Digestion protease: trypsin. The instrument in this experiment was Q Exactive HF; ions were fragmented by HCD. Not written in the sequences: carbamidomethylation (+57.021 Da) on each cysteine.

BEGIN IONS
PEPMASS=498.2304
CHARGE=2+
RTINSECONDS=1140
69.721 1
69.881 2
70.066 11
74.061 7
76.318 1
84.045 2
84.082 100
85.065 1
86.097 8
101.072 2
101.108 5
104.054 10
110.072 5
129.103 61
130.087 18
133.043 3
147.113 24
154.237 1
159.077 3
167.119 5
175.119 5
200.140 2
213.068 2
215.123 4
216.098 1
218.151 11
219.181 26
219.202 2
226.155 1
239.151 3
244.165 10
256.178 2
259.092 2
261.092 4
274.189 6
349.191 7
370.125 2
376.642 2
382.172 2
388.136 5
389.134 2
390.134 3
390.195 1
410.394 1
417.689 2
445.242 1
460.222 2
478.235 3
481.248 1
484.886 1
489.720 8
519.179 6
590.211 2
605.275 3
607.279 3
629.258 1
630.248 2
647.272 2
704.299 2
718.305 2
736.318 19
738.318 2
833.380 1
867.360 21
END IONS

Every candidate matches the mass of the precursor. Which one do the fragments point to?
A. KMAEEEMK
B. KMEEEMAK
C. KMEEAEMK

Candidate B: KMEEEMAK.

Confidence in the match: confident
Matched peaks:
ion	m/z
y1	147.113
y2	218.151
y3	349.191
y4	478.235
y5	607.279
y6	736.318
y7	867.360
b5	647.272
y1-18	129.103
y1-17	130.087
y2-18	200.140
y4-18	460.222
y6-18	718.305
b5-18	629.258
b5-17	630.248
a1	101.108
prec-17(2+)	489.720
EEE-18 internal	370.125
EEE internal	388.136
MEE internal	390.134
MEEE internal	519.179
imm. E-18	84.045
imm. K-17	84.082
imm. M	104.054